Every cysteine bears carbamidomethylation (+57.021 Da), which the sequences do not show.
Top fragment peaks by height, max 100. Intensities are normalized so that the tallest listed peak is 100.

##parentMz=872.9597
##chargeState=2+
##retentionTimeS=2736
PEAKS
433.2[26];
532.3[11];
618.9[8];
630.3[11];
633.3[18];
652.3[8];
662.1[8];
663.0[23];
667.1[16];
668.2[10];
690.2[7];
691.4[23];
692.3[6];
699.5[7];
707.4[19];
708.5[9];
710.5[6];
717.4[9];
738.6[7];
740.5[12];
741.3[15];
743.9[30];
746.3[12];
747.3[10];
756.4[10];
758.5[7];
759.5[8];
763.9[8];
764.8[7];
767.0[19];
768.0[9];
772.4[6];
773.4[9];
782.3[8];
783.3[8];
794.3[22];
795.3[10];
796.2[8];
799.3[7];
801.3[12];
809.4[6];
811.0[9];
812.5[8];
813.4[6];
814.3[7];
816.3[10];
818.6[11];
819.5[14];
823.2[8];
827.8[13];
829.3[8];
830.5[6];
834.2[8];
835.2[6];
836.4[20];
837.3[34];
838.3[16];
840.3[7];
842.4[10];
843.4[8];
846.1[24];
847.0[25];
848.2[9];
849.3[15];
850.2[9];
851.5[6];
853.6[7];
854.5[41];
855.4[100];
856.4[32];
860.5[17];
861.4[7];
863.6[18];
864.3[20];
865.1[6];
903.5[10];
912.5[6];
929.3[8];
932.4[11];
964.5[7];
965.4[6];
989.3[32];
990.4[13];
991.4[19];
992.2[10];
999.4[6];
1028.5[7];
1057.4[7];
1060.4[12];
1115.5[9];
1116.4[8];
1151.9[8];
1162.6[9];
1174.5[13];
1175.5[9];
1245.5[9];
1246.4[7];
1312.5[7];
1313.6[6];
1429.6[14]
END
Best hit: LVVSTANAGGELTVEER
Confidence: 99%
Molecular formula: C73H125N21O28; Theoretical neutral mass: 1743.9003 Da; Share of listed intensity explained: 18%; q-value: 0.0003; Measured neutral mass: 1743.905 Da
Assignments:
y3: 433.2
y4: 532.3
y5: 633.3
y14²⁺: 717.4
y6: 746.3
b8: 756.4
y15²⁺: 767.0
y8: 932.4
y9: 989.3
y9 M+1: 990.4
b11: 999.4
y10: 1060.4
y11: 1174.5
y11 M+1: 1175.5
y12: 1245.5
y12 M+1: 1246.4
b14: 1312.5
b14 M+1: 1313.6

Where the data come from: The proteins were cleaved with trypsin. Fragmentation | CID. The fragment scans are low resolution (about ±0.5 m/z).